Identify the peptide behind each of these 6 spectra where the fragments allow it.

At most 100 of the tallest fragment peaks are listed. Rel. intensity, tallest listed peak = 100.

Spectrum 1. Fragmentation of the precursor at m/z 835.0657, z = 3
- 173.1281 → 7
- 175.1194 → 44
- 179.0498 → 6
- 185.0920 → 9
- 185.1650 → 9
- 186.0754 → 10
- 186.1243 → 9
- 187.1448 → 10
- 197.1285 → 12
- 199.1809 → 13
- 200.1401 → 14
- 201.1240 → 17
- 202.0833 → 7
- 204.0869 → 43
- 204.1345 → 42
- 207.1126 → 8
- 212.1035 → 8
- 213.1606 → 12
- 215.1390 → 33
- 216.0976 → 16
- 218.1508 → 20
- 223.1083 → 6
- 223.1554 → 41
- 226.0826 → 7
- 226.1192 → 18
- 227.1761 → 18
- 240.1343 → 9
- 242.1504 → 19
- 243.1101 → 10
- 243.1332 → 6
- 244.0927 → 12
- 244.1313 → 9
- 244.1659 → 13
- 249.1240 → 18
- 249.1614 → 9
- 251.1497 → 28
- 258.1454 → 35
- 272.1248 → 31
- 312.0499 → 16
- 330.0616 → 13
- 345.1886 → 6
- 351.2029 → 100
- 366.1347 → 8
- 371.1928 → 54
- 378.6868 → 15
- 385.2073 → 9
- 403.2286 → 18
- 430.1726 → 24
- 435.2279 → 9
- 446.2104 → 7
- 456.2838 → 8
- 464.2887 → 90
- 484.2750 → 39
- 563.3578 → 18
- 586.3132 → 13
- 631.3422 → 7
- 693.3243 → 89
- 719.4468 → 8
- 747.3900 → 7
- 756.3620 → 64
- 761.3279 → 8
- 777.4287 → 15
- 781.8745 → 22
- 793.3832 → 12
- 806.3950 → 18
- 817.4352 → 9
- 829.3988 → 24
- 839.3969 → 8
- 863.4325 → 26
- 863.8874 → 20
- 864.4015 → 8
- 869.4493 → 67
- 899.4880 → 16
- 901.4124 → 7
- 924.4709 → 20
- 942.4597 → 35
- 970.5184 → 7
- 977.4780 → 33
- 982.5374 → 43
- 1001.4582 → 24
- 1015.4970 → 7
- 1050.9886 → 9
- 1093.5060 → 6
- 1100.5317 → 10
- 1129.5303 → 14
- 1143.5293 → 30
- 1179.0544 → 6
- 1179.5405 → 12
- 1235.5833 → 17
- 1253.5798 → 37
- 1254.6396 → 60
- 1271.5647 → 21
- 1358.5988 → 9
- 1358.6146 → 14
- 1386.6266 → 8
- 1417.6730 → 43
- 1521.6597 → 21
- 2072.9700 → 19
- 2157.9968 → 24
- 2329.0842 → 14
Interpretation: TSRPENAIIYSNNEDFQVGQAK + a sodium ion in place of a proton (+21.982 Da) (site open) - probable
Protein's organism: Mus musculus
Observed mass: 2502.175 Da
Peaks accounted for: y_2-H2O (200.14), y_2-NH3 (201.12), y_2 (218.15), b_3 (345.19), b_7^2 (378.69), y_4 (403.23), b_8^2 (435.23), b_7 (756.36), y_13^2 (761.33), y_7 (777.43), precursor-NH3^3 (829.40), b_15^2 (863.89), b_8 (869.45), b_9 (982.54), b_17^2 (1001.46), b_18^2 (1050.99), b_20^2 (1143.53), b_21^2 (1179.05), y_11 (1271.56), y_12 (1358.60), y_13 (1521.66), b_19 (2158.00)

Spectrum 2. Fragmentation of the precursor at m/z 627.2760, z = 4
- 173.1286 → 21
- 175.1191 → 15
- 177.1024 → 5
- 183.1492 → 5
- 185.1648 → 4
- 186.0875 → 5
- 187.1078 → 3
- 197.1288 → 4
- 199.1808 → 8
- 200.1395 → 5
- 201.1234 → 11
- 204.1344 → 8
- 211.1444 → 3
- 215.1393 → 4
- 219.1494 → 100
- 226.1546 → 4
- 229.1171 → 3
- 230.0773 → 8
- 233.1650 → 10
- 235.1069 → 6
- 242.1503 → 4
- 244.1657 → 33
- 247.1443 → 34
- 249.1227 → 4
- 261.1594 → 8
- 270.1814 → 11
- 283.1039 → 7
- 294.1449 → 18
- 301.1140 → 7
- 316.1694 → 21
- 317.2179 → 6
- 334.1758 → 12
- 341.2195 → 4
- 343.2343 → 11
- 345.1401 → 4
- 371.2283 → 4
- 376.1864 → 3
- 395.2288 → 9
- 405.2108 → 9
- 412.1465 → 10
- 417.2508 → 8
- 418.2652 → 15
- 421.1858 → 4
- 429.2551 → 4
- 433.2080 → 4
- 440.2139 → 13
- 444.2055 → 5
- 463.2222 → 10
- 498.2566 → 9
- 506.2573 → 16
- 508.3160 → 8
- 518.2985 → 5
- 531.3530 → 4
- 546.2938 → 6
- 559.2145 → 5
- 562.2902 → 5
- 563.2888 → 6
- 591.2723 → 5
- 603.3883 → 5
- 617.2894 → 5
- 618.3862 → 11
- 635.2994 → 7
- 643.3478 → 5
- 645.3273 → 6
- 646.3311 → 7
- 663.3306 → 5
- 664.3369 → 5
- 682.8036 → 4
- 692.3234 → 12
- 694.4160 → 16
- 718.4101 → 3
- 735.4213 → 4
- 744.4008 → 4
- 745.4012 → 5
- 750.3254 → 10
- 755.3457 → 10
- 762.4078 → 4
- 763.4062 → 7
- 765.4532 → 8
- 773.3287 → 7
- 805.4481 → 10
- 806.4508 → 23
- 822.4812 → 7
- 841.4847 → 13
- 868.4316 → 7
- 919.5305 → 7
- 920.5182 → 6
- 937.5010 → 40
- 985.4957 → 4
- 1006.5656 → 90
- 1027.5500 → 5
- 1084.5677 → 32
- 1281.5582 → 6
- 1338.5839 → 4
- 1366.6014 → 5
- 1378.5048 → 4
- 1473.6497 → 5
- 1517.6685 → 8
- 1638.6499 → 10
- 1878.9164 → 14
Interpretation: DNFHGLAIFLDTYPNDETTER plus a calcium ion in place of two protons (+37.947 Da), site not determined - uncertain
Observed mass: 2505.075 Da
Peaks accounted for: y_1 (175.12), b_2 (230.08), y_3 (405.21), y_4 (506.26), y_5-H2O (617.29), y_5 (635.30), b_12-H2O^2 (682.80), y_6 (750.33), b_7 (755.35), b_8 (868.43), b_11 (1281.56), y_11 (1378.50), y_13 (1638.65)

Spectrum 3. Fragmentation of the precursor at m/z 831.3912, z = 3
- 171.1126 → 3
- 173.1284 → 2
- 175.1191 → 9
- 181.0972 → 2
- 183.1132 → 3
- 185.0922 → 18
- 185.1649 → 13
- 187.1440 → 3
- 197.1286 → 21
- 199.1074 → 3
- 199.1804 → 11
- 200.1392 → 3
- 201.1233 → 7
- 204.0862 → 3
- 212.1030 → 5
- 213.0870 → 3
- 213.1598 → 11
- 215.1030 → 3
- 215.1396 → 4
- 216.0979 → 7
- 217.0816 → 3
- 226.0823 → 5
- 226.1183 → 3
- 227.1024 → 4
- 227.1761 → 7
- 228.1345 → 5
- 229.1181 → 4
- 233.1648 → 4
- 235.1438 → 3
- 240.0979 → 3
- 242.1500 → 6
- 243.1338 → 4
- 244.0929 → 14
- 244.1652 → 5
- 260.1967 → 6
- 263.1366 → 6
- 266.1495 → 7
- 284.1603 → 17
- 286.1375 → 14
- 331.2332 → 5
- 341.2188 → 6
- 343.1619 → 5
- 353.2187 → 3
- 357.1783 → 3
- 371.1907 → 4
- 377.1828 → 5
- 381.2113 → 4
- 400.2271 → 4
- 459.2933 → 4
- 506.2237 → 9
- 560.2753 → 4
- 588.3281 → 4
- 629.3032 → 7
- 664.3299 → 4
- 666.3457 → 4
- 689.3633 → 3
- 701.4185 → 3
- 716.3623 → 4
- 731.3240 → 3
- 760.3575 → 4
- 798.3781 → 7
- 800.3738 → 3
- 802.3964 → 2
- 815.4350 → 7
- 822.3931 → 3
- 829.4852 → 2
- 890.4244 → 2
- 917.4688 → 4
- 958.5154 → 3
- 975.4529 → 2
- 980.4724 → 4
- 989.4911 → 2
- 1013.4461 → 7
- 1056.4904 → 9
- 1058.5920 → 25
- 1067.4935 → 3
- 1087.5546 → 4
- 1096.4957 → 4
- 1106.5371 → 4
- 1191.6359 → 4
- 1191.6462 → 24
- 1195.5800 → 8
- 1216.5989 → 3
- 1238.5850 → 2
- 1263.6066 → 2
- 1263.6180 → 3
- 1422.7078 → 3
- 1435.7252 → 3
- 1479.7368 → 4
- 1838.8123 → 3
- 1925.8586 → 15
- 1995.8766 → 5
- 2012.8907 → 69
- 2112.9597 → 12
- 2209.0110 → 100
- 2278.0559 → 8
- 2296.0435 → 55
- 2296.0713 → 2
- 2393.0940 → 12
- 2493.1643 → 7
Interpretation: VPSPVSSEDDLQEEEQLEQAIK with a sodium ion in place of a proton (+21.982 Da); the site is not settled - probable
Protein's organism: Mus musculus
Observed mass: 2491.152 Da
Peaks accounted for: PS internal (185.09), b_2 (197.13), DL-CO internal (201.12), LE-CO internal (215.14), SE internal (217.08), DL internal (229.12), LQ internal (242.15), LE internal (243.13), y_2 (260.20), b_3-H2O (266.15), b_3 (284.16), y_3 (331.23), a_4 (353.22), DLQ internal (357.18), EQL internal (371.19), b_4 (381.21), y_4 (459.29), y_5 (588.33), y_6 (701.42), y_7 (829.49), y_8 (958.52), b_10 (1013.45), y_18^2 (1056.49), y_9 (1087.55), y_19-NH3^2 (1096.50), y_10 (1238.59), y_12 (1479.74), y_15 (1838.81), y_16 (1925.86), y_17-NH3 (1995.88), y_17 (2012.89), y_19 (2209.01), y_20-H2O (2278.06), y_20 (2296.04), y_21 (2393.09)

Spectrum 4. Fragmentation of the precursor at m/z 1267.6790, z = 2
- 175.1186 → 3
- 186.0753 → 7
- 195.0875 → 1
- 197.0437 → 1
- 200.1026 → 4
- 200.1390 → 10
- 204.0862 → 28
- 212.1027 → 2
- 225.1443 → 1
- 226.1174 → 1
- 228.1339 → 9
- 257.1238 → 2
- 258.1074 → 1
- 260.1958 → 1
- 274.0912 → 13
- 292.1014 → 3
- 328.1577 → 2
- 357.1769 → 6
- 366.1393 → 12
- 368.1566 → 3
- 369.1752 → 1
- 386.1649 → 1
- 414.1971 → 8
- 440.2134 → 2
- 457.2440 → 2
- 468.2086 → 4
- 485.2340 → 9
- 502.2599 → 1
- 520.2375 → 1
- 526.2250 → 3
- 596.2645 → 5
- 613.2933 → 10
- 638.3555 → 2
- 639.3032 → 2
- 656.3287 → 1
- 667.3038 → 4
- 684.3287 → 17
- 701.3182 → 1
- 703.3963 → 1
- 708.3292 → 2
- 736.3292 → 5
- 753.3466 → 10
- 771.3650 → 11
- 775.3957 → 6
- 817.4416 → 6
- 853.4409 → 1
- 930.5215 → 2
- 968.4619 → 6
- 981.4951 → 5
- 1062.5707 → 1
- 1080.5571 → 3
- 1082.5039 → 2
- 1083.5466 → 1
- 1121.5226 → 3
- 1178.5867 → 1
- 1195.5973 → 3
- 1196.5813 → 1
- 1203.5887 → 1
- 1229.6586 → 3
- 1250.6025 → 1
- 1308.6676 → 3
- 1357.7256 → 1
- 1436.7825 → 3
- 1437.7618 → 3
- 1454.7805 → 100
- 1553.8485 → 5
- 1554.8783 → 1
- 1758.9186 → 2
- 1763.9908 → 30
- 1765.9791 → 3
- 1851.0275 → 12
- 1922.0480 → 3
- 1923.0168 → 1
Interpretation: [Carbamidomethyl]-GIEGAQASPLVPGAGEIINTDNIIK - favoured
Observed mass: 2533.343 Da
Peaks accounted for: AQ internal (200.10), a_2 (200.14), PGA internal (226.12), b_2 (228.13), GAQ internal (257.12), EGA internal (258.11), y_2 (260.20), GAQA internal (328.16), b_3 (357.18), EGAQ internal (386.16), b_4 (414.20), b_5 (485.23), b_6-NH3 (596.26), b_6 (613.29), b_7-NH3 (667.30), b_7 (684.33), y_6 (703.40), b_8-H2O (753.35), b_8 (771.37), y_7 (817.44), y_8 (930.52), b_10 (981.50), b_11 (1080.56), y_11 (1229.66), y_13 (1357.73), y_14-H2O (1436.78), y_14-NH3 (1437.76), y_14 (1454.78), y_15 (1553.85), y_17 (1763.99), y_18 (1851.03), y_19 (1922.05)

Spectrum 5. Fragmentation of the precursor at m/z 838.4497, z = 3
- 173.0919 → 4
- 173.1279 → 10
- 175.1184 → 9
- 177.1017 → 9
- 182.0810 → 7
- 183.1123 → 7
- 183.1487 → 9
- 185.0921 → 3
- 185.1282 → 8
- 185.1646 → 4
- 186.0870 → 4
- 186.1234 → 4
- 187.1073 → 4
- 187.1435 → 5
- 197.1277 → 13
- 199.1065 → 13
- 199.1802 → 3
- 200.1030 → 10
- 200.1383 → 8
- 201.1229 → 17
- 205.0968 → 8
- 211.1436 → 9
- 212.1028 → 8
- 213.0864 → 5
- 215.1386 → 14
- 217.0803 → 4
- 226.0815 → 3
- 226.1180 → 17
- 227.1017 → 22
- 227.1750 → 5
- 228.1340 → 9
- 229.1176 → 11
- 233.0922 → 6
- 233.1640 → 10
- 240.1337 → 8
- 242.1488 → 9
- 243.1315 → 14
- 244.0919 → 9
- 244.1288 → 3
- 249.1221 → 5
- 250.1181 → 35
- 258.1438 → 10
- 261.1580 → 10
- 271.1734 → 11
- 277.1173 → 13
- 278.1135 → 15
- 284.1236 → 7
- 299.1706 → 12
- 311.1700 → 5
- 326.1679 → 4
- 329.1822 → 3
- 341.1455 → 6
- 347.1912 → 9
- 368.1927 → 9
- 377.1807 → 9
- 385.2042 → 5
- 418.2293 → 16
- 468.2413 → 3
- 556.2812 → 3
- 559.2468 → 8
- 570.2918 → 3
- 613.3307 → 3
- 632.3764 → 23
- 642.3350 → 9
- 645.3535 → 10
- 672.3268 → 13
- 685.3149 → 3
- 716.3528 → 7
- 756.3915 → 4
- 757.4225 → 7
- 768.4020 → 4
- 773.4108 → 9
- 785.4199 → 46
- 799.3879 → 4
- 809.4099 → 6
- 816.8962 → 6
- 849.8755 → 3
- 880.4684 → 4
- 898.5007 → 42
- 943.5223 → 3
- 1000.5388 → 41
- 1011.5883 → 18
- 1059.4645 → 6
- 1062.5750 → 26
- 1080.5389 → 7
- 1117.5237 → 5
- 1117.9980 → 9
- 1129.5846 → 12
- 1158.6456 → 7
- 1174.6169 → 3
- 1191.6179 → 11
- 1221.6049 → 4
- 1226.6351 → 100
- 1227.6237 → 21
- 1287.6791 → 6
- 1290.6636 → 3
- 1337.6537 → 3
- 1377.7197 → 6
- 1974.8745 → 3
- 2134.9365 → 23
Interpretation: LPEFGQLILFEPQ[Deamidated]GGLQNIAAEK - secure
Molecular formula: C116H181N27O35
Cleavages seen: 14 of 22
Observed mass: 2512.327 Da
Residues the ladder does not order: L1-P2, E3-Q6, G15-L16, N18-I19, A21-K23
Peaks accounted for: a_2 (183.15), b_2 (211.14), GGL internal (228.13), Q[Deamidated]GG internal (244.09), y_2-H2O (258.14), PQ[Deamidated]G internal (284.12), GQL internal (299.17), y_3-H2O (329.18), PQ[Deamidated]GG internal (341.15), y_3 (347.19), IAAE internal (385.20), y_4 (418.23), y_11-H2O^2 (556.28), PEFGQ internal (559.25), y_6 (645.35), b_6 (672.33), y_7-NH3 (756.39), a_7 (757.42), b_7-NH3 (768.40), y_7 (773.41), b_7 (785.42), b_8 (898.50), y_9 (943.52), y_10 (1000.54), b_9 (1011.59), y_11 (1129.58), b_10 (1158.65), y_22-H2O^2 (1191.62), y_12 (1226.64), b_11 (1287.68), y_13-H2O (1337.65)

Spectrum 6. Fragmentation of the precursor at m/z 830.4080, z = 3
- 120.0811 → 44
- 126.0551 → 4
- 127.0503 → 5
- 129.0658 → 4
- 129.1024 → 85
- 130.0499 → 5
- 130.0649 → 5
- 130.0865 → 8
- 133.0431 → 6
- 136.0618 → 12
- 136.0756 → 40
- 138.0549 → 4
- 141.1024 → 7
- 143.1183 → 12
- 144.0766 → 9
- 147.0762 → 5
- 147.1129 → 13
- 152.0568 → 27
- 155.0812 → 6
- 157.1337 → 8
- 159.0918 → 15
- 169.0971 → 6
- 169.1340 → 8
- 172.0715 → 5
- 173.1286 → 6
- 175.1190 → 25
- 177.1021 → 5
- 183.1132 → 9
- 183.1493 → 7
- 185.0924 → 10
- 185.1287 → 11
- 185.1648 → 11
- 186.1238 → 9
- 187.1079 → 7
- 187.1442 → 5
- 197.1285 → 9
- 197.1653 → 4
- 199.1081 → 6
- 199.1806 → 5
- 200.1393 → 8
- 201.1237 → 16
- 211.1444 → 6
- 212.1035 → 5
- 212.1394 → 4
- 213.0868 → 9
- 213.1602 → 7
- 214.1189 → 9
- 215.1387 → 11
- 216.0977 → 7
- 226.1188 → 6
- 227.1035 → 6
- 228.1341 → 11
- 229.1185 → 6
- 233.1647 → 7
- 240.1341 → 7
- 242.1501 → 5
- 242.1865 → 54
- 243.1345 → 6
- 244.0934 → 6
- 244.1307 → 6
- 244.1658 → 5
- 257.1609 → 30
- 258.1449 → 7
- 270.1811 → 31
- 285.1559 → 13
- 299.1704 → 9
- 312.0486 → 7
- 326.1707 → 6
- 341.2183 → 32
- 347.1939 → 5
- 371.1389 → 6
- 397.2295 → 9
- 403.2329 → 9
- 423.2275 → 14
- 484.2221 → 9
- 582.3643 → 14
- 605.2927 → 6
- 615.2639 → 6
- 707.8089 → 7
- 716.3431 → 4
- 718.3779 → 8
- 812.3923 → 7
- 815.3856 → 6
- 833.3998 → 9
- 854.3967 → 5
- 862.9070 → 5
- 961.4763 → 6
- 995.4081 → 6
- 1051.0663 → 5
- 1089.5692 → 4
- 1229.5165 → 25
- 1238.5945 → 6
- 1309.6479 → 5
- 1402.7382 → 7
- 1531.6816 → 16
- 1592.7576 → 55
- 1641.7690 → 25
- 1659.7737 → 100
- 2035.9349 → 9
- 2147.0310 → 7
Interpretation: [Carbamidomethyl]-VIAINVDDPDAANYKDISDVER - favoured
Observed mass: 2488.202 Da
Peaks accounted for: a_1 (129.10), immonium Y (136.08), y_1 (175.12), a_2 (242.19), b_2 (270.18), AIN internal (299.17), b_3 (341.22), y_3 (403.23), y_5 (605.29), y_6 (718.38), y_7-H2O (815.39), y_7 (833.40), y_15^2 (854.40), y_8 (961.48), y_10 (1238.59), y_11 (1309.65), y_14 (1592.76), y_18 (2035.93)

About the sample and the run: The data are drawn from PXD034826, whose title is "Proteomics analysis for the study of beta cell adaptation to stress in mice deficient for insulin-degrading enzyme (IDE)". This one is from Mus musculus. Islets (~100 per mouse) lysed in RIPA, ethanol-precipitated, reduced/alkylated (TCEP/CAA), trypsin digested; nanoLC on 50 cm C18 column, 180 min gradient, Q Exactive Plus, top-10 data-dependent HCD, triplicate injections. Digestion was done with trypsin. The peak lists were processed by MaxQuant, which moves fragments of known charge to their 1+ m/z.